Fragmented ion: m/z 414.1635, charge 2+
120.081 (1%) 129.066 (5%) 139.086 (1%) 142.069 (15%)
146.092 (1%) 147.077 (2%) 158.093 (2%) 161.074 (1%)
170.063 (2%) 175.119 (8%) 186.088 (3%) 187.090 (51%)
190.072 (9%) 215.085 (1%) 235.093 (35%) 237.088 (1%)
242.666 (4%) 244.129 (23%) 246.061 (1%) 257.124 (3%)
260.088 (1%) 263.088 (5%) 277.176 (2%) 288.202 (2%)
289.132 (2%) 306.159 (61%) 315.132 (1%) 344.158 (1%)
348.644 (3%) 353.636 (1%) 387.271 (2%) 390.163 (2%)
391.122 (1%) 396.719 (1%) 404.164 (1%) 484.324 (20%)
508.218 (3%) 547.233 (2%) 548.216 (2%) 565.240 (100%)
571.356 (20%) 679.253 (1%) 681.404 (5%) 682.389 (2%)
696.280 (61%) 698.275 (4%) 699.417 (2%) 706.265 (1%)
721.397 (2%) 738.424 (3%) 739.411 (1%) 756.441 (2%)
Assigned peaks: y1 +R 175.119 | y2 +M 306.159 | y4 +SD 508.218 | y5 +G 565.240 | y6 +M 696.280 | y6²⁺ 348.644 | b2 +MM 263.088 | y1-NH3 158.093 | y2-NH3 289.132 | y3-NH3 404.164 | y5-H2O 547.233 | y5-NH3 548.216 | y6-NH3 679.253 | a2 235.093 | int(GSD) 260.088
Interpretation: MMGSDMR, 99%
Elemental formula: C30H54N10O11S3 | Calculated mass: 826.3136 Da | Error: -1.4 ppm | Share of listed intensity explained: 59% | Bond coverage: 5 of 6 | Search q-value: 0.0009 | Organism: Homo sapiens | Measured neutral mass: 826.312 Da | Cleavage: one end was not made by the enzyme

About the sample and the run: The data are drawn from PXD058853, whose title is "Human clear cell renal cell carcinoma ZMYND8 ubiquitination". The material is from Homo sapiens. Recorded for this sample: strain: HEK293T; material: cell lysate immunoprecipitate; genotype: overexpression of tagged ZMYND8, ubiquitin and SPOP. Digestion: trypsin. Measurements were performed with LTQ Orbitrap Elite as the instrument. The software merged each recognised isotope cluster into one peak at charge 1.